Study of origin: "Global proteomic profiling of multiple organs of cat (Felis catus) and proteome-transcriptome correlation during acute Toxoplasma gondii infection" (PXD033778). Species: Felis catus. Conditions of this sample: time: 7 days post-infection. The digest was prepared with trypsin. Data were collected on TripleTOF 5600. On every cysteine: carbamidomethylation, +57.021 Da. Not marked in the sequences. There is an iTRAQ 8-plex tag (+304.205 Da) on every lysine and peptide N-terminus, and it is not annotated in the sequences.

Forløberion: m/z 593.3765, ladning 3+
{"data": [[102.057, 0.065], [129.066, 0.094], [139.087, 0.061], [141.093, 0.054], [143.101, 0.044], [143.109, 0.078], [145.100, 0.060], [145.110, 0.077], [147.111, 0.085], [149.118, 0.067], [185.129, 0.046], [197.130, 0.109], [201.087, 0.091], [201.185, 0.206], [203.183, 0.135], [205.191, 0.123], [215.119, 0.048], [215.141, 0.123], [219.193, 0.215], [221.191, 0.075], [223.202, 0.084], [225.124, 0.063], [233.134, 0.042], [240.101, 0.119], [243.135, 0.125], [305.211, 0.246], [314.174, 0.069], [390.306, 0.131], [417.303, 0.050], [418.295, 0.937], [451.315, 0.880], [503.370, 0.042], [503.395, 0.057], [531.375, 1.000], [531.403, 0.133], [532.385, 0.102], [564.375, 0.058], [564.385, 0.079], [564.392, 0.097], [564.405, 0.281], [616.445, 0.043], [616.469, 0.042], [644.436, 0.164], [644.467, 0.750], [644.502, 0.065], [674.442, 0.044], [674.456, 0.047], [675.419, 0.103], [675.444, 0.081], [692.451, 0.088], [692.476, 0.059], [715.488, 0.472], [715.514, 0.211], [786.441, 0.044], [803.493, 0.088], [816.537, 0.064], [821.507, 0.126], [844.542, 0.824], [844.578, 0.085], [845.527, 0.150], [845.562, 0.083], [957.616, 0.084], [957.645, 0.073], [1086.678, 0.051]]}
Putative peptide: ILLAELEQLK, probability 99%
Elemental formula: C68[13C]14H144N18[15N]2O22 | Theoretical neutral mass: 1777.1174 Da | Bonds covered: 9 of 9 | From protein: Vimentin (VIM, A0ABI7YXG4) | Position in protein: 130-139
Ions assigned: 451.315 -> y_1 +K; 564.405 -> y_2 +L; 692.451 -> y_3 +Q; 821.507 -> y_4 +E; 418.295 -> b_1 +I; 531.375 -> b_2 +L; 644.467 -> b_3 +L; 715.514 -> b_4 +A; 844.542 -> b_5 +E; 957.616 -> b_6 +L; 1086.678 -> b_7 +E; 675.444 -> y_3-NH3; 803.493 -> y_4-H2O; 390.306 -> a_1; 503.395 -> a_2; 616.469 -> a_3; 185.129 -> int(LA); 201.087 -> int(AE); 225.124 -> int(EL-H2O); 243.135 -> int(EL); 305.211 -> cleaved tag